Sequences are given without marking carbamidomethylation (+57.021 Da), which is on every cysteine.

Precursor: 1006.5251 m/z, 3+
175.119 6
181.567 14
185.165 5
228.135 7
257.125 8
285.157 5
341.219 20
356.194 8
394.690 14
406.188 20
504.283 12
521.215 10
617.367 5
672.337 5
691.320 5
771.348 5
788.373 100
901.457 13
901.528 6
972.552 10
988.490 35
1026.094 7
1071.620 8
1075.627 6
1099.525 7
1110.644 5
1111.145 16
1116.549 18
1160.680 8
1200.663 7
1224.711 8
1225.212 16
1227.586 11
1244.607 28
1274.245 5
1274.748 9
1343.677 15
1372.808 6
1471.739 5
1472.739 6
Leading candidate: IVQYINK[+42.0106]AVEFAQQVQQSLPK[+42.0106]DACR
Reliability: probable, 90%
Theoretical neutral mass: 3016.5440 Da | Error: +3.1 ppm | Matched intensity: 79% | Bonds covered: 17 of 24 | Protein's organism: Saccharomyces cerevisiae | Precursor neutral mass: 3016.553 Da | Order not fixed by the main ion series: I1-Q3, N6-A8, F11-Q13, A23-C24
Assignments: [(788.373, "y6"), (988.490, "y8"), (1244.607, "y10"), (406.188, "y3"), (341.219, "b3"), (1116.549, "y9"), (1343.677, "y11"), (394.690, "y6(2+)"), (901.457, "y7"), (504.283, "b4"), (1227.586, "y10-NH3"), (521.215, "y4"), (972.552, "b8"), (356.194, "internal NK[+42.0106]A"), (257.125, "internal QQ"), (1071.620, "b9"), (1099.525, "y9-NH3"), (1200.663, "b10"), (228.135, "internal VQ"), (175.119, "y1"), (1472.739, "y12 isotope"), (285.157, "internal NK[+42.0106]"), (1471.739, "y12"), (771.348, "y6-NH3"), (672.337, "y11(2+)"), (617.367, "b5"), (691.320, "y5"), (185.165, "a2")]

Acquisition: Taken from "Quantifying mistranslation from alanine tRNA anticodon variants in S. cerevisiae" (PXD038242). Sample organism: Saccharomyces cerevisiae. Sample details: material: cells; medium: medium lacking leucine and uracil. Cleavage enzyme: trypsin. MS2 spectra: HCD, acquired on Orbitrap Eclipse.